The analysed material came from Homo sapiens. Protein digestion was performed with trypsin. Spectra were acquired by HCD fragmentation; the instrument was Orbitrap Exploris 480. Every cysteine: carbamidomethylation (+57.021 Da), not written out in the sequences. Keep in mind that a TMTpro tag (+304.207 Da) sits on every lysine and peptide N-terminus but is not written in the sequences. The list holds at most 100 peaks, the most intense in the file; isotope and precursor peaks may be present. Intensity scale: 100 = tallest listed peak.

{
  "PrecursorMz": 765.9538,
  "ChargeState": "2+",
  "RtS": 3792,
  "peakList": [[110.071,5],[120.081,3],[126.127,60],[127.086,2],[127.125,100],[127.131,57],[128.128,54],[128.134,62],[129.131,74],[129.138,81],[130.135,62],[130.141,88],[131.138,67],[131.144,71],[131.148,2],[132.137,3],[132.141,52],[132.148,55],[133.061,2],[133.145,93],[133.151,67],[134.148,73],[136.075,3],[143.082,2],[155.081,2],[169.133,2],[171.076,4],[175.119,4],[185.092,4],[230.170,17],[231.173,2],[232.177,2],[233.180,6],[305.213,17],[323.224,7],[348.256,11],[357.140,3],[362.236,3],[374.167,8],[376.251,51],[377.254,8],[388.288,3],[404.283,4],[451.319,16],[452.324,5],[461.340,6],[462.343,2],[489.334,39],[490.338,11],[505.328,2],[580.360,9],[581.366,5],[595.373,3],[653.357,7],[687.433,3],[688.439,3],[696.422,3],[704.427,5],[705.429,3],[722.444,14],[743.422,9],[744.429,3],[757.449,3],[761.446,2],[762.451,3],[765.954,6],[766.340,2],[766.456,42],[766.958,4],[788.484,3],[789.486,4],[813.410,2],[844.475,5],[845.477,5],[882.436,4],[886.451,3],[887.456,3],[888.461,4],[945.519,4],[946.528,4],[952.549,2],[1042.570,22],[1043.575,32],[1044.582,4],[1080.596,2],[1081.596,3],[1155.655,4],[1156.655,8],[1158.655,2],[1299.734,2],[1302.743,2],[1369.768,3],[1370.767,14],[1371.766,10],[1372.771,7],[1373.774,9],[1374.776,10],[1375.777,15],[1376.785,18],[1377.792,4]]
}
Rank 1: ALPTTYEK (very high, 99%)
Molecular formula: C58[13C]14H117N11[15N]4O20
Mass error: -1.3 ppm
Explained intensity: 80%
Cleavages seen: 7 of 7
From protein: Complement component C9 (C9, P02748)
Protein positions: 325-332
Protein's organism: Homo sapiens
Residues whose order the peaks leave open: none
Explained peaks: {"126.127": "tag reporter", "127.125": "tag reporter", "127.131": "tag reporter", "128.128": "tag reporter", "128.134": "tag reporter", "129.131": "tag reporter", "129.138": "tag reporter", "130.135": "tag reporter", "130.141": "tag reporter", "131.138": "tag reporter", "131.144": "tag reporter", "131.148": "tag reporter", "132.137": "tag reporter", "132.141": "tag reporter", "132.148": "tag reporter", "133.145": "tag reporter", "133.151": "tag reporter", "134.148": "tag reporter", "136.075": "immonium Y", "305.213": "whole tag", "348.256": "a1", "376.251": "b1", "377.254": "b1 isotope", "451.319": "y1", "452.324": "y1 isotope", "461.340": "a2", "462.343": "a2 isotope", "489.334": "b2", "490.338": "b2 isotope", "580.360": "y2", "581.366": "y2 isotope", "687.433": "b4", "743.422": "y3", "744.429": "y3 isotope", "757.449": "prec-NH3 2+", "765.954": "prec 2+", "788.484": "b5", "844.475": "y4", "845.477": "y4 isotope", "945.519": "y5", "946.528": "y5 isotope", "1042.570": "y6", "1080.596": "b7", "1155.655": "y7"}